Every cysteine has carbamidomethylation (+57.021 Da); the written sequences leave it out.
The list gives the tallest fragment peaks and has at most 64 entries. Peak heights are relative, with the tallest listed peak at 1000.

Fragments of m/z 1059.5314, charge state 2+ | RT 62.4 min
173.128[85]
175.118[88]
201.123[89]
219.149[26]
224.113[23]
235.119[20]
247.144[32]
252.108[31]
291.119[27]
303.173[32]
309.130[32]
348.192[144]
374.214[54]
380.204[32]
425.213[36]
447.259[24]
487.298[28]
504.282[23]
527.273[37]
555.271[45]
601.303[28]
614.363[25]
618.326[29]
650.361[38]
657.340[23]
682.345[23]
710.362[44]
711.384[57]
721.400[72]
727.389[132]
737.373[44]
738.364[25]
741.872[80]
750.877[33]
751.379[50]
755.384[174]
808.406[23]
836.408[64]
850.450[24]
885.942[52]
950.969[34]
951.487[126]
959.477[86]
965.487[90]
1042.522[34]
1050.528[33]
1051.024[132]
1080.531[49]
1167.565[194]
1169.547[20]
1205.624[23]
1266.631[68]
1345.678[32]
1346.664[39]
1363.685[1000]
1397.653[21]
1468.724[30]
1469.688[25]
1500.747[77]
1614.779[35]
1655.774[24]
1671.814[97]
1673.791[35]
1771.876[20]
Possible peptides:
  TVFVGNHPVSETEAYIAQR - very high, 99%
Elemental formula: C94H144N26O30; Monoisotopic mass: 2117.0542 Da; Intensity explained: 76%; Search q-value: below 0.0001; Source protein: Phospholipid-transporting ATPase IG (ATP11C, Q8NB49); Position in protein: 24-42; Order not shown by the fragments: T1-V2, V9-S10, E11-T12, A17-Q18
Peaks accounted for:
173.128[85] a2
175.118[88] y1
201.123[89] b2
219.149[26] internal VF-CO
224.113[23] internal NH-CO
235.119[20] internal HP
247.144[32] internal VF
252.108[31] internal NH
291.119[27] unknown
303.173[32] unknown
309.130[32] internal GNH
348.192[144] b3
374.214[54] y3
380.204[32] unknown
425.213[36] unknown
447.259[24] b4
487.298[28] y4
504.282[23] b5
527.273[37] unknown
555.271[45] unknown
601.303[28] b6-NH3
614.363[25] unknown
618.326[29] b6
650.361[38] y5
657.340[23] unknown
682.345[23] y12²⁺
710.362[44] unknown
711.384[57] unknown
721.400[72] y6
727.389[132] a7
737.373[44] b7-H2O
738.364[25] b7-NH3
741.872[80] y13-H2O²⁺
750.877[33] y13²⁺
751.379[50] y13²⁺ iso1
755.384[174] b7
808.406[23] unknown
836.408[64] y15²⁺
850.450[24] y7
885.942[52] y16²⁺
950.969[34] y17-NH3²⁺
951.487[126] unknown
959.477[86] y17²⁺
965.487[90] unknown
1042.522[34] unknown
1050.528[33] precursor-H2O²⁺
1051.024[132] precursor-NH3²⁺
1080.531[49] y9
1167.565[194] unknown
1169.547[20] unknown
1205.624[23] unknown
1266.631[68] y11
1345.678[32] y12-H2O
1346.664[39] y12-NH3
1363.685[1000] y12
1397.653[21] unknown
1468.724[30] unknown
1469.688[25] unknown
1500.747[77] y13
1614.779[35] y14
1655.774[24] unknown
1671.814[97] y15
1673.791[35] unknown
1771.876[20] unknown

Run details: Sample organism: Homo sapiens. Digestion was done with trypsin. These spectra were measured on Orbitrap Fusion Lumos.